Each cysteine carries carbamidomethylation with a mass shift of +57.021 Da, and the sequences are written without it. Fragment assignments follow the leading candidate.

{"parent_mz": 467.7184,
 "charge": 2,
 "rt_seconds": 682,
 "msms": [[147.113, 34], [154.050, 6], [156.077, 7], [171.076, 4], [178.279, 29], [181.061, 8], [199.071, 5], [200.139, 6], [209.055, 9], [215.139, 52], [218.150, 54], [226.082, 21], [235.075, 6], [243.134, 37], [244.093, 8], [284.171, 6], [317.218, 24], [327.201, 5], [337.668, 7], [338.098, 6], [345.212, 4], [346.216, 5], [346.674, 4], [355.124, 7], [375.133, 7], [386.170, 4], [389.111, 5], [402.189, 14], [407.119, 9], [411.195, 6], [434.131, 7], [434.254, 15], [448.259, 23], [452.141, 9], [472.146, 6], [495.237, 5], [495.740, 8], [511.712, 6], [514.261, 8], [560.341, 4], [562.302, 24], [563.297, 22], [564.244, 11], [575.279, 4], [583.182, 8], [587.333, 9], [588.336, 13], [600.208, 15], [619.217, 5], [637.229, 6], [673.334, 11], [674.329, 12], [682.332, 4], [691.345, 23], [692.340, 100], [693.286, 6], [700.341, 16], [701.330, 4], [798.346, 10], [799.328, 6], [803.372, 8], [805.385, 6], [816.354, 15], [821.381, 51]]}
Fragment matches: 147.113 -> y1 +K, 218.150 -> y2 +A, 317.218 -> y3 +V, 448.259 -> y4 +M, 562.302 -> y5 +N, 691.345 -> y6 +E, 805.385 -> y7 +N, 244.093 -> b2 +EN, 200.139 -> y2-H2O, 673.334 -> y6-H2O, 226.082 -> b2-H2O, 355.124 -> b3-H2O, 600.208 -> b5-H2O, 375.133 -> internal ENM
Leading candidate: ENENMVAK
Chance of being right: 0.99
Chemical formula: C37H63N11O15S
Mass error: -0.4 ppm
Explained intensity: 30%
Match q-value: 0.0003
Protein: TATA element modulatory factor (TMF1, P82094)
Observed mass: 933.422 Da
Order not fixed by the main ion series: none

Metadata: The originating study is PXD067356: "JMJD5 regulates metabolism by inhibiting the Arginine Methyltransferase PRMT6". The study's record names Homo sapiens and Mus musculus. Peptides were produced with trypsin as the protease. Instrument used: Orbitrap Fusion Lumos. Fragmentation used: HCD.